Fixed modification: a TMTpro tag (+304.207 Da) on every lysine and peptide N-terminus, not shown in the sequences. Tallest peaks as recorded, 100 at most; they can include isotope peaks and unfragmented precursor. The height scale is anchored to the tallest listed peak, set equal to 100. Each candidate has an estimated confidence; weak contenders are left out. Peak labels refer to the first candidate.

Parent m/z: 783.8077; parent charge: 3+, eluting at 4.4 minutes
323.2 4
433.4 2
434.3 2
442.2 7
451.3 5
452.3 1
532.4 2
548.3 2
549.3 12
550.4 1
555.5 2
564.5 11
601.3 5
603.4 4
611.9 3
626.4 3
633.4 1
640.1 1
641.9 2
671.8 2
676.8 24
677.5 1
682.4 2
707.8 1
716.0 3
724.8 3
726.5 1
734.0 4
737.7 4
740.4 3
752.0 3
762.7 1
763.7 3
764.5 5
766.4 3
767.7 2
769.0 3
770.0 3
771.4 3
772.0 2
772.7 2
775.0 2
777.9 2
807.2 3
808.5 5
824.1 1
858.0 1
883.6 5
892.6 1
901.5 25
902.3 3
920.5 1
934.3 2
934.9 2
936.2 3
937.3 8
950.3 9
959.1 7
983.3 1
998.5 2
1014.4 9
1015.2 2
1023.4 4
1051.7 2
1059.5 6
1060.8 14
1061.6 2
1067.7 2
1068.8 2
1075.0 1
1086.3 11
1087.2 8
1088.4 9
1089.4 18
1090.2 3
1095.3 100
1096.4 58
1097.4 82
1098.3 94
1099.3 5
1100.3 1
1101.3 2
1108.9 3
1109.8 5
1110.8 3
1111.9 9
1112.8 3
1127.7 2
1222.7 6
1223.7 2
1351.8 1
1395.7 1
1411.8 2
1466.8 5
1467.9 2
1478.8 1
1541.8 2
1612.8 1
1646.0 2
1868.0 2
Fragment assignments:
451.3	y1
883.6	y2
564.5	y4++
1541.8	y8
771.4	y8++
807.2	y9++
737.7	b1
808.5	b2
1222.7	b6
611.9	b6++
1351.8	b7
676.8	b7++
1466.8	b8
734.0	b8++
950.3	b9++
434.3	y1-NH3
1109.8	y4-H2O
452.3	y1 13C
1110.8	y4-H2O 13C
1223.7	b6 13C
1467.9	b8 13C
What it could be:
1. KAPTTDEDKK: very high
Explained intensity: 15%; Neutral mass: 2348.401 Da; Order taken from the database: P3-D6

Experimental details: Organism(s): Homo sapiens. Sample conditions: strain: HEK293T; material: cultured cells; extract: AHA-labelled newly synthesized proteins, streptavidin enrichment. Proteolysis: trypsin. Recorded with CID fragmentation (instrument: Orbitrap Fusion Lumos). Fragments were measured at unit resolution, so match them within 0.5 m/z.